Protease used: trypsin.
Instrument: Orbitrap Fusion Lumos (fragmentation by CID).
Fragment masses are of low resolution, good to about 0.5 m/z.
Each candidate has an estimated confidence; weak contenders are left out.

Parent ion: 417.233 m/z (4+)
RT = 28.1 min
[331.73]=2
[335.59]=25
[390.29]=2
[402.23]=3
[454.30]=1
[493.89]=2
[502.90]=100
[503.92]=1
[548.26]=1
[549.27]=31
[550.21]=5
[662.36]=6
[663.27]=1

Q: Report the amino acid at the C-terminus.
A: K (lysine).

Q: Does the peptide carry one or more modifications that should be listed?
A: Affirmative: a TMT 6/10/11-plex tag on the N-terminus and a TMT 6/10/11-plex tag on K10.

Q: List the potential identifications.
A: (+229.16)-GDFLPQHEHK(+229.16)
Confidence: 99%

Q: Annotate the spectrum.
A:
m/z 331.73: b4²⁺
m/z 335.59: y6³⁺
m/z 402.23: b2
m/z 502.90: y6²⁺
m/z 549.27: b3
m/z 550.21: b3 13C
m/z 662.36: b4
m/z 663.27: b4 13C